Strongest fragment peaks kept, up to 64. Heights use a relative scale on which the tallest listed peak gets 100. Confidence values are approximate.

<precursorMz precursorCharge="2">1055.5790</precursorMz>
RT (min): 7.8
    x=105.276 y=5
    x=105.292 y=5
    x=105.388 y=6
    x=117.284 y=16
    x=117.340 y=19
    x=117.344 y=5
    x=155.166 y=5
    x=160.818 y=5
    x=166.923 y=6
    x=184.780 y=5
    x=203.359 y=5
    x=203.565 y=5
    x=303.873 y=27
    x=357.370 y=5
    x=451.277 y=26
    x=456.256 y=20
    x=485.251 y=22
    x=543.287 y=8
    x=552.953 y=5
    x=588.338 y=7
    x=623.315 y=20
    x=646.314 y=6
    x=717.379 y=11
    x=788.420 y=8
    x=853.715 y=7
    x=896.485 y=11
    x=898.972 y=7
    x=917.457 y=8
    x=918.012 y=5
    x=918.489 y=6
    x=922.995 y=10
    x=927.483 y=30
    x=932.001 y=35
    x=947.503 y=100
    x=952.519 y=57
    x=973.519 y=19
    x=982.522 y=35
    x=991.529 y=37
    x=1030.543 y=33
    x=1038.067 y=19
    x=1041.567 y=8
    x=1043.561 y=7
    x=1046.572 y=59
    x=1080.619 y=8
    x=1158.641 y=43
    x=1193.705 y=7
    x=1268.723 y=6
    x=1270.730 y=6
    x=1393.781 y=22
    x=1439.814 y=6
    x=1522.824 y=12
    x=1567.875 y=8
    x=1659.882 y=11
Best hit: KKGHHEAEIKPLAQSHATK
Certainty: moderate
Other contenders: KKGHHEAELKPLAQSHATK, very low
The sequence fits with Ile and with Leu.
Observed mass: 2109.143 Da
Marked peaks under the best match:
456.256,y4
543.287,y5
952.519,y9
1080.619,y10
1193.705,y11
1393.781,y13
1522.824,y14
1659.882,y15
898.972,y16++
927.483,y17++
991.529,y18++
451.277,b4
588.338,b5
717.379,b6
788.420,b7
917.457,b8
1030.543,b9
1158.641,b10
1439.814,b13
1567.875,b14
896.485,b16++
932.001,b17++
982.522,b18++
918.489,y17-H2O++
922.995,b17-H2O++
973.519,b18-H2O++
1046.572,precursor-H2O++

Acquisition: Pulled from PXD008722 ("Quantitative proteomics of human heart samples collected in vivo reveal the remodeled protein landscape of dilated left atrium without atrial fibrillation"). Origin (species): Homo sapiens. Sample conditions: material: right atrium biopsy; clinical group: mitral valve regurgitation; fraction: 6. Proteolysis: trypsin. The instrument was Q Exactive, and the fragmentation method was HCD.